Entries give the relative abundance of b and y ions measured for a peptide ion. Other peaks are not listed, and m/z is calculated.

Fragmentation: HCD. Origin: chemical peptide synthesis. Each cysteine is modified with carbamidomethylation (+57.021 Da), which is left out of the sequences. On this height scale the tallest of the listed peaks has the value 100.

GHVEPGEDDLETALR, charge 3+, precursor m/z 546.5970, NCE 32
175.119 29 y1
195.088 20 b2
288.203 10 y2
289.140 4 b6^2
294.156 20 b3
353.661 5 b7^2
359.240 19 y3
411.175 2 b8^2
423.199 58 b4
460.288 77 y4
468.688 2 b9^2
520.251 4 b5
577.273 17 b6
589.330 100 y5
589.752 1 b11^2
702.414 20 y6
706.315 16 b7
817.441 11 y7
821.342 7 b8
932.468 11 y8
936.369 46 b9
1049.453 9 b10

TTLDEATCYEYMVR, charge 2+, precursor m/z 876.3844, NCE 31
175.119 22 y1
203.103 50 b2
274.187 7 y2
405.228 18 y3
431.214 27 b4
560.256 4 b5
568.291 28 y4
697.334 22 y5
860.397 32 y6
1020.428 60 y7
1121.475 100 y8
1192.513 68 y9
1321.555 32 y10
1436.582 37 y11
1549.666 13 y12

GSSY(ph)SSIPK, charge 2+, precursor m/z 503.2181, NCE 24
145.061 19 b2
147.113 7 y1
232.093 1 b3
244.166 100 y2
357.250 5 y3
431.191 84 y7^2
444.282 5 y4
474.707 30 y8^2
475.122 3 b4
531.314 25 y5
649.187 2 b6
762.271 7 b7
774.343 27 y6
861.375 56 y7

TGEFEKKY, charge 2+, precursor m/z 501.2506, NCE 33
159.076 94 b2
182.081 100 y1
288.119 42 b3
310.176 40 y2
357.695 15 y5^2
410.714 20 b7^2
422.216 8 y6^2
435.187 12 b4
438.271 35 y3
450.727 60 y7^2
564.230 9 b5
567.314 24 y4
714.382 50 y5
820.420 15 b7
843.425 17 y6
900.446 35 y7